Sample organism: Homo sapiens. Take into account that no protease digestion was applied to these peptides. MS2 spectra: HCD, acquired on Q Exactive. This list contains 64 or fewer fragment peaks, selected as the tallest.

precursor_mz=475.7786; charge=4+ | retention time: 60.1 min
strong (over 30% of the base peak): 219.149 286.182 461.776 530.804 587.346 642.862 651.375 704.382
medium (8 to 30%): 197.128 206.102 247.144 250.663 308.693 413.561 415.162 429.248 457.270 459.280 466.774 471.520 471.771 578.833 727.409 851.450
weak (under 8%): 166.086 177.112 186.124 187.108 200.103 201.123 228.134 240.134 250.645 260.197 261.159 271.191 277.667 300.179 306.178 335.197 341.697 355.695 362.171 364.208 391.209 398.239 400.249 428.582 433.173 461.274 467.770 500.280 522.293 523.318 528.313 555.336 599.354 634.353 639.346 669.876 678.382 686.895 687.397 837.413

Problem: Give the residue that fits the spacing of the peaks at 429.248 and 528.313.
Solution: Gap: 99.065 | Match: valine (V) | Residue mass: 99.068

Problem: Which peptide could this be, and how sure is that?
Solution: GKKDVAQIFNNILRRQ
Reliability: 99%
Also possible: none found

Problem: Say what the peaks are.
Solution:
b2	186.124
internal AQ	200.103
internal NI	228.134
internal IF	261.159
b6(2+)	300.179
b7-NH3(2+)	355.695
b7(2+)	364.208
y6(2+)	400.249
b4	429.248
y7(2+)	457.270
y3	459.280
precursor-NH3(4+)	471.520
precursor-NH3(4+) 13C	471.771
y8-NH3(2+)	522.293
b5	528.313
y8(2+)	530.804
y4-NH3	555.336
y9-NH3(2+)	578.833
y9(2+)	587.346
b6	599.354
y10-NH3(2+)	642.862
y10(2+)	651.375
y11-NH3(2+)	678.382
y11(2+)	686.895
y11(2+) 13C	687.397
b7	727.409

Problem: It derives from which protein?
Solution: Calcium-binding protein 39 (CAB39, Q9Y376), residues 94 to 109.